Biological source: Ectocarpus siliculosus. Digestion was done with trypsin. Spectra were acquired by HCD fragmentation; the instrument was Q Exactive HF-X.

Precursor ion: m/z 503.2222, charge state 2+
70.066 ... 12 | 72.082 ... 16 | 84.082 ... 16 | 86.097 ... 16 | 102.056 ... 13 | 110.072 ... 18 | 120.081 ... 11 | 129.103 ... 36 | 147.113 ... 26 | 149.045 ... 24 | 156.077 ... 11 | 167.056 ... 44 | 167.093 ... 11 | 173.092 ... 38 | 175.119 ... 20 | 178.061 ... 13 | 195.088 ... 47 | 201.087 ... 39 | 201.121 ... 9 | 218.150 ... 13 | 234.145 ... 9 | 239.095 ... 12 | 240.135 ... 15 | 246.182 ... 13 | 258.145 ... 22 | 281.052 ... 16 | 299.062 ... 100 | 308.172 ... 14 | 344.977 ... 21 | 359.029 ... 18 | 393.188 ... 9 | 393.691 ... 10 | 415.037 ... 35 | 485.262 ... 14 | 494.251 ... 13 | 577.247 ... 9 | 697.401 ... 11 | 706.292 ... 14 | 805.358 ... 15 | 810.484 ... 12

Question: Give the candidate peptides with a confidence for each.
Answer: AEVEEDDAK 0.99

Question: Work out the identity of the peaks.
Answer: 147.113 [y1], 218.150 [y2], 577.247 [y5], 706.292 [y6], 805.358 [y7], 201.087 [b2], 129.103 [y1-18], 201.121 [y2-17], 173.092 [a2], 72.082 [V immonium], 84.082 [K-17 immonium], 102.056 [E immonium]